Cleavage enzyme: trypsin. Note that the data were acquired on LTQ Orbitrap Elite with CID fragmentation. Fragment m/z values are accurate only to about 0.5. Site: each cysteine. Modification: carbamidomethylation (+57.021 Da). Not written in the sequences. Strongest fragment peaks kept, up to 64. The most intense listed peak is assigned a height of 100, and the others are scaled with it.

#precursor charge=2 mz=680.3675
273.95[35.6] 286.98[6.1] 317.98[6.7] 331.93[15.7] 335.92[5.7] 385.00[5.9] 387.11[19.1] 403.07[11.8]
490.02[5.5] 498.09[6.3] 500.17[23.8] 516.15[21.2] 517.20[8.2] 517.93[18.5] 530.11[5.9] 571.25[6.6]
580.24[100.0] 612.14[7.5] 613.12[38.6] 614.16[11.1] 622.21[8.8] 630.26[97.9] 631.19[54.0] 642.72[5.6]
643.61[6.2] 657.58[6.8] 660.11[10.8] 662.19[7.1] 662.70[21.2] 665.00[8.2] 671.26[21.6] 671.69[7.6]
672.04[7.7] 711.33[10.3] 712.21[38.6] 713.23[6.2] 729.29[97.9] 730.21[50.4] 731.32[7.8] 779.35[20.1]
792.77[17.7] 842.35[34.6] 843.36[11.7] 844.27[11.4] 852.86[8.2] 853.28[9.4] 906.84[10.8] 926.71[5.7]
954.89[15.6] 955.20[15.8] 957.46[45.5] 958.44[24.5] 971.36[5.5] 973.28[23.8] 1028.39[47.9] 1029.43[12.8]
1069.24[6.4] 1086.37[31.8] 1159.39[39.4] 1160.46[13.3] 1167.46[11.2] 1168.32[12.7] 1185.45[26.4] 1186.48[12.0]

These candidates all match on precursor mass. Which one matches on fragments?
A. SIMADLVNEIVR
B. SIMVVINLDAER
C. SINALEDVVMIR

Candidate A: SIMADLVNEIVR.

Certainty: 99%
Explained peaks: 273.95 -> y2 | 331.93 -> b3 | 385.00 -> b4-H2O | 387.11 -> y3 | 403.07 -> b4 | 490.02 -> a5 | 498.09 -> y4-H2O | 500.17 -> b5-H2O | 516.15 -> y4 | 517.20 -> y4 M+1 | 517.93 -> b5 | 571.25 -> y10-H2O^2 | 580.24 -> y10^2 | 612.14 -> y5-H2O | 613.12 -> b6-H2O | 614.16 -> b6-H2O M+1 | 630.26 -> y5 | 671.26 -> p-H2O^2 | 711.33 -> y6-H2O | 712.21 -> b7-H2O or y6-NH3 | 729.29 -> y6 | 842.35 -> y7 | 843.36 -> y7 M+1 | 844.27 -> b8 | 955.20 -> b9-H2O | 957.46 -> y8 | 958.44 -> y8 M+1 | 973.28 -> b9 | 1028.39 -> y9 | 1029.43 -> y9 M+1 | 1069.24 -> b10-NH3 | 1086.37 -> b10 | 1159.39 -> y10 | 1160.46 -> y10 M+1 | 1167.46 -> b11-H2O | 1185.45 -> b11 | 1186.48 -> b11 M+1